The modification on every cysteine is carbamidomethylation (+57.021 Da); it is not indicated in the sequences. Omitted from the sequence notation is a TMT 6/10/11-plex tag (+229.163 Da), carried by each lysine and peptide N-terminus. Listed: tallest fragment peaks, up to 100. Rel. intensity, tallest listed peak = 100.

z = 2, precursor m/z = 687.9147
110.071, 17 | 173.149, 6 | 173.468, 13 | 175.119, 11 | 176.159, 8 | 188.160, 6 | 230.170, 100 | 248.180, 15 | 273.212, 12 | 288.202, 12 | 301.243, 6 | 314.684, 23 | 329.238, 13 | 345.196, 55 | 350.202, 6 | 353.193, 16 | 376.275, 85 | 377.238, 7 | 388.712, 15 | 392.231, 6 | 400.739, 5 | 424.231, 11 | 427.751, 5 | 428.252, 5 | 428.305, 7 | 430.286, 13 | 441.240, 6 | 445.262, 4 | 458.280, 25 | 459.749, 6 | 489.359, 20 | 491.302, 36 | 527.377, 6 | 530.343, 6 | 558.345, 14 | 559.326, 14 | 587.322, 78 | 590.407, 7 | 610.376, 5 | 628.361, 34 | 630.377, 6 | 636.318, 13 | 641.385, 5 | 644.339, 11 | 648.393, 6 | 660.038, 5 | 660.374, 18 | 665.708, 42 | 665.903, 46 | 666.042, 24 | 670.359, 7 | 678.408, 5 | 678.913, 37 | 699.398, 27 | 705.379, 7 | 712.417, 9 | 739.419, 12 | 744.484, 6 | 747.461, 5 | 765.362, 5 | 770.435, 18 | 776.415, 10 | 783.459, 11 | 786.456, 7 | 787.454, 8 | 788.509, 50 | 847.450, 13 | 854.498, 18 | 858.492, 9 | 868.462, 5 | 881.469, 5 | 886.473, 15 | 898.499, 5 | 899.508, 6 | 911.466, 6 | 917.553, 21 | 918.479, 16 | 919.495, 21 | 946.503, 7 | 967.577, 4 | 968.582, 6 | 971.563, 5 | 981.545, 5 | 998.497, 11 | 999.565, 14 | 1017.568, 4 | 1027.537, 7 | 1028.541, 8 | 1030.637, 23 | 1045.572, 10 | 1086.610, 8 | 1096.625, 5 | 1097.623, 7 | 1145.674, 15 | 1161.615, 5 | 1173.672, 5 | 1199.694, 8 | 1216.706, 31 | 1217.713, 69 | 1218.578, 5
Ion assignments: 376.275 y1, 489.359 y2, 590.407 y3, 788.509 y5, 917.553 y6, 1030.637 y7, 345.196 b1, 458.280 b2, 587.322 b3, 886.473 b6, 999.565 b7, 670.359 b4-H2O, 868.462 b6-H2O, 981.545 b7-H2O, 430.286 a2, 559.326 a3, 971.563 a7, 678.913 p-H2O^2, 230.170 whole tag
Candidate sequences: {"DLETPTLK": "99%"}
Modified residues: only the fixed ones; Chemical formula: C56[13C]8H109N11[15N]2O19; Calculated monoisotopic mass: 1373.8172 Da; Backbone bonds with an ion: 6 of 7; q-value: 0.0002; From protein: Uncharacterized protein (CTHT_0053670, G0SBI2); Location: 28-35
Likely also present: NTLM[+15.9949]AAALEQAAHDK (3+), giving 445.262 b2, 491.302 y2, 558.345 b3, 628.361 y3, 699.398 y4, 705.379 b4, 770.435 y5, 776.415 b5, 847.450 b6, 898.499 y6, 1027.537 y7

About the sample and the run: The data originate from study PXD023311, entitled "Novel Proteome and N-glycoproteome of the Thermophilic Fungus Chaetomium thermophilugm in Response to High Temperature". Biological source: Thermochaetoides thermophila. Proteolytic enzyme: trypsin. Tandem mass spectra were obtained on Q Exactive Plus by means of HCD fragmentation.